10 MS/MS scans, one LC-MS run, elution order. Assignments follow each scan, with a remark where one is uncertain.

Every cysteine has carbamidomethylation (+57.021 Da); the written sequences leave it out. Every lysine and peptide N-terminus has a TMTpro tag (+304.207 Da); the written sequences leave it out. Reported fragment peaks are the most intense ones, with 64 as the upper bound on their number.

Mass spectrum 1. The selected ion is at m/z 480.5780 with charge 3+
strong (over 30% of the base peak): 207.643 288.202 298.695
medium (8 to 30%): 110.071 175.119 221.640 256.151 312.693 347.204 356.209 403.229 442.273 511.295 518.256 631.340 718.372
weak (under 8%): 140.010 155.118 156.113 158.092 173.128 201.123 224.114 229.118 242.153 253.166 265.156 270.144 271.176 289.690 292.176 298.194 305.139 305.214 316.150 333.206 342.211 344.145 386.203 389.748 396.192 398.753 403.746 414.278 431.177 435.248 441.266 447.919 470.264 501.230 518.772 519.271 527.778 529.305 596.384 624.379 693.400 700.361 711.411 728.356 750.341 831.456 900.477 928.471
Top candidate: HS[+79.9663]LSLDDIR (confidence 99%)
Theoretical neutral mass: 1438.7142 Da
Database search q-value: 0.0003
Peak identities: 110.071: Imm-H; 158.092: y1-NH3; 173.128: internal-LS-CO; 175.119: y1; 201.123: internal-LS; 221.640: b1++; 229.118: internal-LD; 256.151: b2-H3PO4++; 271.176: y2-NH3; 288.202: y2; 305.139: b2++; 305.214: whole tag; 312.693: b3-H3PO4++; 316.150: internal-SLD; 344.145: internal-LDD; 356.209: b4-H3PO4++; 386.203: y3-NH3; 396.192: b4-H2O++; 403.229: y3; 414.278: a1; 431.177: internal-SLDD; 442.273: b1; 447.919: p-H3PO4+++; 470.264: b6-H3PO4++; 501.230: y4-NH3; 511.295: b2-H3PO4; 518.256: y4; 527.778: b7-H3PO4++; 624.379: b3-H3PO4; 631.340: y5; 700.361: y6-H2O; 711.411: b4-H3PO4; 718.372: y6; 831.456: y7; 900.477: y8-H3PO4

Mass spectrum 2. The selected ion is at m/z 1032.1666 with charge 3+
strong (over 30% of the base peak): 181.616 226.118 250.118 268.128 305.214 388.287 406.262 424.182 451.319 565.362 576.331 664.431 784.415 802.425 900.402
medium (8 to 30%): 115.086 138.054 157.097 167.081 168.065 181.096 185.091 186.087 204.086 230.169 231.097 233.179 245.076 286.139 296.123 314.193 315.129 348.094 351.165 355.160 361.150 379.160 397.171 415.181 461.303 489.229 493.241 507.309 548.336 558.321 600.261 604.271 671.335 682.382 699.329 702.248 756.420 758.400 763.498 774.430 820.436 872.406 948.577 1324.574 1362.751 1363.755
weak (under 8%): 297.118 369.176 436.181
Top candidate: TTS[+79.9663]PEPQES[+79.9663]PTLPSTEGQVVNK (confidence 85%)
Theoretical neutral mass: 3093.4806 Da
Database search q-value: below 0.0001
Peak identities: 268.128: internal-PST-H2O; 286.139: internal-PST; 297.118: internal-EGQ-H2O; 305.214: whole tag; 315.129: internal-EGQ; 355.160: internal-EPQ; 406.262: b1; 415.181: internal-PSTE; 451.319: y1; 507.309: b2; 548.336: y2-NH3; 565.362: y2; 576.331: b3-H3PO4; 600.261: internal-PSTEGQ; 664.431: y3; 763.498: y4; 802.425: b5-H3PO4; 872.406: a5; 900.402: b5; 948.577: y6; 1362.751: y10

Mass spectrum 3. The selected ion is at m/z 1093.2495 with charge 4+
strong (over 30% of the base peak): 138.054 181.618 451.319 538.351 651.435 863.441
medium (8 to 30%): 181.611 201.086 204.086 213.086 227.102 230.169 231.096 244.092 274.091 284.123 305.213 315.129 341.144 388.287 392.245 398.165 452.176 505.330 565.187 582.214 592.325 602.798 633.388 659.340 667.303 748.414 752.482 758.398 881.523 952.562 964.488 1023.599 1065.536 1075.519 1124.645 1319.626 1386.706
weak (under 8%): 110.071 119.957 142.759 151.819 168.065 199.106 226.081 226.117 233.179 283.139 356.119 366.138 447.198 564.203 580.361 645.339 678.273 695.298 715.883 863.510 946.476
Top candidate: SLQDDTEPENGS[+79.9663]DISSAENEQTEADQATAAETLSK (confidence 30%); SLQDDTEPENGSDIS[+79.9663]SAENEQTEADQATAAETLSK (confidence 25%); SLQDDTEPENGSDISS[+79.9663]AENEQTEADQATAAETLSK (confidence 25%); SLQDDTEPENGSDISSAENEQT[+79.9663]EADQATAAETLSK (confidence 10%)
The doubt is over which residue is modified.
Peak identities (first sequence): 199.106: internal-EP-CO; 201.086: internal-AE; 213.086: internal-TE-H2O; 227.102: internal-EP; 231.096: internal-TE; 244.092: internal-QD; 305.213: whole tag; 315.129: internal-AEN; 341.144: internal-PEN; 392.245: b1; 398.165: internal-PENG; 451.319: y1; 505.330: b2; 538.351: y2; 633.388: b3; 651.435: y3; 748.414: b4; 752.482: y4; 863.441: b5; 863.510: y5-H2O; 881.523: y5; 946.476: b6-H2O; 952.562: y6; 964.488: b6; 1023.599: y7; 1075.519: b7-H2O; 1124.645: y8; 1319.626: b9

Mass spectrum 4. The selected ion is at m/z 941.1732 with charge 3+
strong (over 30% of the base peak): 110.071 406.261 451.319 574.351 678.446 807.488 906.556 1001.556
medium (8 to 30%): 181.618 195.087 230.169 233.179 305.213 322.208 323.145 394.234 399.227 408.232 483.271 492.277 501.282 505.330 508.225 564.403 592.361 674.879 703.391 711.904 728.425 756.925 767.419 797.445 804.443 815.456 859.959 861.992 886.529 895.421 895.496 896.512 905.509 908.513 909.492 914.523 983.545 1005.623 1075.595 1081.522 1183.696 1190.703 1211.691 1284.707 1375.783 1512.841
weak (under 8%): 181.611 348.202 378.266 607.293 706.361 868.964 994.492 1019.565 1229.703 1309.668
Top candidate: TVS[+79.9663]PGSVSPIHGQGQVVENLK (confidence 95%)
Theoretical neutral mass: 2820.5032 Da
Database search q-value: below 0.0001
Peak identities: 110.071: Imm-H; 195.087: internal-HG; 305.213: whole tag; 323.145: internal-HGQ; 348.202: internal-PIH; 378.266: a1; 406.261: b1; 451.319: y1; 505.330: b2; 564.403: y2; 574.351: b3-H3PO4; 674.879: b11-H3PO4++; 678.446: y3; 703.391: b12-H3PO4++; 728.425: b5-H3PO4; 756.925: y11++; 767.419: b13-H3PO4++; 807.488: y4; 815.456: b6-H3PO4; 859.959: b15-H3PO4++; 861.992: y13++; 895.421: b6-H2O; 905.509: y14++; 906.556: y5; 908.513: p-H3PO4+++; 909.492: b16-H3PO4++; 914.523: b7-H3PO4; 994.492: b7-H2O; 1001.556: b8-H3PO4; 1005.623: y6; 1075.595: y18++; 1081.522: b8-H2O; 1190.703: y8; 1211.691: b10-H3PO4; 1309.668: b10; 1375.783: y10; 1512.841: y11

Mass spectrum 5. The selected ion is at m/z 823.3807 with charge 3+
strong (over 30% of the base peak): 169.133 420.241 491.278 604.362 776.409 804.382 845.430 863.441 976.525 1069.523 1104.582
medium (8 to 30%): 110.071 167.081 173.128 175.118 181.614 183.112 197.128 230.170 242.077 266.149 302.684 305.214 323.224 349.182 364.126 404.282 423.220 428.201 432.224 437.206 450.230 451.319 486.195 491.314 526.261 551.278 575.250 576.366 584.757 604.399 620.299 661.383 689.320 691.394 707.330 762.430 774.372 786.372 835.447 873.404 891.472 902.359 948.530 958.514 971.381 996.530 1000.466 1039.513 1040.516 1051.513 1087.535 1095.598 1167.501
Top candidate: DALGDSLQVPVS[+79.9663]PSS[+79.9663]TTSSR (confidence 85%); DALGDSLQVPVS[+79.9663]PS[+79.9663]STTSSR (confidence 10%)
The doubt is over which residue is modified.
Theoretical neutral mass: 2467.1205 Da
Peak identities (first sequence): 169.133: internal-VP-CO; 175.118: y1; 197.128: internal-VP; 305.214: whole tag; 349.182: y3; 364.126: internal-PVS[+79.9663]; 420.241: b1; 432.224: y4-H2O; 450.230: y4; 486.195: y9-H3PO4++; 491.278: b2; 551.278: y5; 576.366: a3; 604.362: b3; 620.299: y6-H3PO4; 661.383: b4; 707.330: y7-H3PO4; 776.409: b5; 804.382: y8-H3PO4; 835.447: a6; 845.430: b6-H2O; 863.441: b6; 902.359: y8; 948.530: a7; 958.514: b7-H2O; 971.381: y9-H3PO4; 976.525: b7; 1104.582: b8; 1167.501: y11-H3PO4

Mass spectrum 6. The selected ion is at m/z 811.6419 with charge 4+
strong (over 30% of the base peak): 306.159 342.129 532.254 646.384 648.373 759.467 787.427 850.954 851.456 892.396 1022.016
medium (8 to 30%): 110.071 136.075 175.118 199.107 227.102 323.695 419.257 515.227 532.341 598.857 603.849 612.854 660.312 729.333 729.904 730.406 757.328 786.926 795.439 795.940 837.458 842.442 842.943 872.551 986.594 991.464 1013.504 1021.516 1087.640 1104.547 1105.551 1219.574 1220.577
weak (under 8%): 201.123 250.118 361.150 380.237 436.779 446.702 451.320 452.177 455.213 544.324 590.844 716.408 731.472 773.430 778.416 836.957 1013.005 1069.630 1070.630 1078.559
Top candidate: NLNIINTHAYNQPEDLVYS[+79.9663]QPEMR (confidence 99%)
Theoretical neutral mass: 3242.5392 Da
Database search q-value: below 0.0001
Peak identities: 110.071: Imm-H; 136.075: Imm-Y; 175.118: y1; 199.107: internal-PE-CO; 227.102: internal-PE; 306.159: y2; 342.129: internal-PED; 419.257: b1; 446.702: y7-H3PO4++; 455.213: internal-PEDL; 515.227: y4-NH3; 532.254: y4; 532.341: b2; 603.849: b8-H2O++; 612.854: b8++; 646.384: b3; 648.373: b9++; 660.312: y5; 729.333: y6-H3PO4; 729.904: b10++; 730.406: b10++ M+1; 731.472: a4; 759.467: b4; 778.416: b11-NH3++; 786.926: b11++; 787.427: b11++ M+1; 842.442: b12-NH3++; 842.943: b12-NH3++ M+1; 850.954: b12++; 851.456: b12++ M+1; 872.551: b5; 892.396: y7-H3PO4; 986.594: b6; 991.464: y8-H3PO4; 1013.005: b15-NH3++; 1013.504: b15-NH3++ M+1; 1021.516: b15++; 1069.630: b7-H2O; 1070.630: b7-H2O M+1; 1087.640: b7; 1104.547: y9-H3PO4; 1105.551: y9-H3PO4 M+1; 1219.574: y10-H3PO4; 1220.577: y10-H3PO4 M+1

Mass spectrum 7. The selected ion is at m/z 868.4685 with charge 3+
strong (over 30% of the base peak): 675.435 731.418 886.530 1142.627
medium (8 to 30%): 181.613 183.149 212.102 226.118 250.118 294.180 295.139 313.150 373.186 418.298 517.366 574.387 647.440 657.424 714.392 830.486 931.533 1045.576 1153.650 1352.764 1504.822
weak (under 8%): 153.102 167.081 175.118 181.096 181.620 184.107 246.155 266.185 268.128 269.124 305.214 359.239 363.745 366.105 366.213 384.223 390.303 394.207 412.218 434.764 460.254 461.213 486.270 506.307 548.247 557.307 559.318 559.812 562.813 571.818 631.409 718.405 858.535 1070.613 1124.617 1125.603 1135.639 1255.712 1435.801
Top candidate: LVGTPNPST[+79.9663]PLPNTVPQFIAR (confidence 99%)
Theoretical neutral mass: 2602.3845 Da
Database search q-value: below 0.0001
Peak identities: 175.118: y1; 184.107: internal-PN-CO; 212.102: internal-PN; 226.118: internal-PQ; 246.155: y2; 295.139: internal-TPN-H2O; 305.214: whole tag; 313.150: internal-TPN; 359.239: y3; 366.105: internal-PST[+79.9663]; 366.213: y6++; 373.186: internal-PQF; 390.303: a1; 412.218: internal-PNTV; 418.298: b1; 460.254: internal-QFIA; 486.270: internal-PQFI; 506.307: y4; 517.366: b2; 557.307: internal-PQFIA; 562.813: y10-H2O++; 571.818: y10++; 574.387: b3; 647.440: a4; 657.424: b4-H2O; 675.435: b4; 714.392: y6-NH3; 718.405: y13-H3PO4++; 731.418: y6; 830.486: y7; 858.535: a6; 886.530: b6; 931.533: y8; 1045.576: y9; 1070.613: b8; 1124.617: y10-H2O; 1125.603: y10-NH3; 1142.627: y10; 1153.650: b9-H3PO4; 1255.712: y11; 1352.764: y12; 1435.801: y13-H3PO4

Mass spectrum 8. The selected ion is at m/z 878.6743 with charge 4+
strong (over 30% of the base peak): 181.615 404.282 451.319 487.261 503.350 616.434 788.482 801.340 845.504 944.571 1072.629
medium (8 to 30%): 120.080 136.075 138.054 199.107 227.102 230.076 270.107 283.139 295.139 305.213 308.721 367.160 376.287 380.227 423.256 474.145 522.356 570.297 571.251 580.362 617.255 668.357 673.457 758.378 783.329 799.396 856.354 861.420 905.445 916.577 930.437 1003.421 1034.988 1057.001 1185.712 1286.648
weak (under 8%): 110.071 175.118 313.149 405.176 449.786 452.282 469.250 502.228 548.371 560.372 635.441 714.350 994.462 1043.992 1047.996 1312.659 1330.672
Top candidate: VVLGDGVQLPPGDYSTT[+79.9663]PGGTLFSTT[+79.9663]PGGTR (confidence 50%); VVLGDGVQLPPGDYS[+79.9663]TTPGGTLFSTT[+79.9663]PGGTR (confidence 15%); VVLGDGVQLPPGDY[+79.9663]STTPGGTLFSTT[+79.9663]PGGTR (confidence 10%); VVLGDGVQLPPGDYST[+79.9663]TPGGTLFSTT[+79.9663]PGGTR (confidence 10%)
The doubt is over which residue is modified.
Peak identities (first sequence): 120.080: Imm-F; 136.075: Imm-Y; 175.118: y1; 230.076: internal-GDG; 270.107: internal-PGD; 305.213: whole tag; 313.149: internal-PGGT; 367.160: internal-PPGD; 376.287: a1; 404.282: b1; 469.250: y5-H2O; 487.261: y5; 503.350: b2; 570.297: y6-H3PO4; 616.434: b3; 617.255: internal-PPGDYS; 673.457: b4; 758.378: y8-H3PO4; 788.482: b5; 845.504: b6; 856.354: y8; 905.445: y9-H3PO4; 916.577: a7; 944.571: b7; 1003.421: y9; 1072.629: b8; 1185.712: b9; 1330.672: y14-H3PO4

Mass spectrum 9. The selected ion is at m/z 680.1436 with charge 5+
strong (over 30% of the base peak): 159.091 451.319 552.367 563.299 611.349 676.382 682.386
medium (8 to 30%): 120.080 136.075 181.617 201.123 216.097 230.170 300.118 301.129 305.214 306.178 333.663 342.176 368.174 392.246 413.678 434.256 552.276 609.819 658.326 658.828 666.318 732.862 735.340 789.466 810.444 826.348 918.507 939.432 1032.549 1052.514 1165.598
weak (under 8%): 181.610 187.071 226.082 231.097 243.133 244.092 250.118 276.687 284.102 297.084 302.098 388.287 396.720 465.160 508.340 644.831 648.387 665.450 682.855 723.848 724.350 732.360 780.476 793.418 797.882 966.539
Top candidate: EEILENWNMFVGSQATNYGEDLTK (confidence 90%)
Theoretical neutral mass: 3395.6841 Da
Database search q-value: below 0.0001
Peak identities: 120.080: Imm-F; 136.075: Imm-Y; 159.091: Imm-W; 187.071: internal-GE; 216.097: internal-SQ; 226.082: internal-EN-H2O; 243.133: internal-EI; 244.092: internal-EN; 276.687: y2++; 301.129: internal-NW; 302.098: internal-GED; 305.214: whole tag; 434.256: b1; 451.319: y1; 465.160: internal-YGED; 552.367: y2; 563.299: b2; 648.387: a3; 665.450: y3; 676.382: b3; 780.476: y4; 789.466: b4; 918.507: b5; 966.539: y6; 1032.549: b6

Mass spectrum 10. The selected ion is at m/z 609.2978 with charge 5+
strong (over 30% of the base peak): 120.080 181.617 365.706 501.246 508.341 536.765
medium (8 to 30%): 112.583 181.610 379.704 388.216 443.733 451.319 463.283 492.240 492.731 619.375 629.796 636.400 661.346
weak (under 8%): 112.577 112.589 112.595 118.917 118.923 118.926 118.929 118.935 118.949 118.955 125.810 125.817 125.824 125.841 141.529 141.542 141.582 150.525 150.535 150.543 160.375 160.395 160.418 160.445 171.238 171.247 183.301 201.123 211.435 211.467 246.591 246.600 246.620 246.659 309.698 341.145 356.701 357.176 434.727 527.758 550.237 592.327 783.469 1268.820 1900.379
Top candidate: SAES[+79.9663]PQDAADLFTDLENAFQGK (confidence 90%)
Theoretical neutral mass: 3041.4516 Da
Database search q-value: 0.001
Peak identities: 120.080: Imm-F; 341.145: internal-PQD; 357.176: internal-LEN; 451.319: y1; 463.283: b2; 508.341: y2; 592.327: b3; 619.375: y3-NH3; 636.400: y3; 661.346: b4-H3PO4; 783.469: y4

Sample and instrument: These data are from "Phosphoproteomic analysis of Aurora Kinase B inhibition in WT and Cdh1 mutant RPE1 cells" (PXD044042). The sample material stems from Homo sapiens. The study asks how inhibition of Aurora kinase B with barasertib changes protein phosphorylation in wild-type and Cdh1 mutant RPE1 cells. Conditions were multiplexed with TMT16 labelling, and phosphopeptides were enriched and analysed; both runs hold the pooled labelled mix. Experimental condition: strain: RPE1; material: cells; tmt mix: wild type and Cdh1 mutant, barasertib and untreated. The protease here was trypsin. The mass spectrometer used was Orbitrap Eclipse, with HCD as the fragmentation method.